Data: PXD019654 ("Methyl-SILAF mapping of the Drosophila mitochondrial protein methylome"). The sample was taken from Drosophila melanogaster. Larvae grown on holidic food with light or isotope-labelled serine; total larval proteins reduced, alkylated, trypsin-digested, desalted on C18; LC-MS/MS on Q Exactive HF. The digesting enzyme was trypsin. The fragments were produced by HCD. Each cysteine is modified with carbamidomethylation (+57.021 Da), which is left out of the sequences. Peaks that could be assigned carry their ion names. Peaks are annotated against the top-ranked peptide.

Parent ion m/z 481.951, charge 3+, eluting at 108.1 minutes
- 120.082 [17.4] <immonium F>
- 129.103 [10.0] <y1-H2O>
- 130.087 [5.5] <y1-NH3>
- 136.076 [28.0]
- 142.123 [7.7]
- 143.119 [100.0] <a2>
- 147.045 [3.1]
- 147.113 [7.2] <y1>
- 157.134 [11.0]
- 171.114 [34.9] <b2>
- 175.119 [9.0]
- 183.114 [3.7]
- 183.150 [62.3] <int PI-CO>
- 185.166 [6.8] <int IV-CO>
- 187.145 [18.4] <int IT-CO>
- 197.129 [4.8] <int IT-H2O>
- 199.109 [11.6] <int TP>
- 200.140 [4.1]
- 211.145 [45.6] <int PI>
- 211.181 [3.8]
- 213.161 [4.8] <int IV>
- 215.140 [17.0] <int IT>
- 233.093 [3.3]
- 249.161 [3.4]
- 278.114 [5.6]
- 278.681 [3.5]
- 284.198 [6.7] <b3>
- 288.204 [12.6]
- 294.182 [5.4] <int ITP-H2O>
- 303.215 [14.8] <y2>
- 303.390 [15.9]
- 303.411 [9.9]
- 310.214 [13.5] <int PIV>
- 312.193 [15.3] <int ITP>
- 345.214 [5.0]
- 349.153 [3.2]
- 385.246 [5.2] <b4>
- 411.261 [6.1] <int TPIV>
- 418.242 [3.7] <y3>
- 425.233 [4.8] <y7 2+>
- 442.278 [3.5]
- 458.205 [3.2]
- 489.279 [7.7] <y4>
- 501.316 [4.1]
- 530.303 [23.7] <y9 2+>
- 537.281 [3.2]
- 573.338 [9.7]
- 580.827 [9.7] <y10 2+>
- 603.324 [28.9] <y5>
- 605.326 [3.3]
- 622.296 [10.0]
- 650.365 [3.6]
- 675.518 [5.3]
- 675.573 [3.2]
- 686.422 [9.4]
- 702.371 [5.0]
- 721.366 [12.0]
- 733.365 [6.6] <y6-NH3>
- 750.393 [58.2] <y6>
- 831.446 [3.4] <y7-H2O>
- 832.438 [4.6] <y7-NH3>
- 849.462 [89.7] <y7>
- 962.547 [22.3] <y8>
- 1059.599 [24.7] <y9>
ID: GLITPIVFNADRK 0.99
Modifications: none | Calculated mass: 1442.8245 Da | Share of listed intensity explained: 77% | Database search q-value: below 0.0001 | Observed mass: 1442.831 Da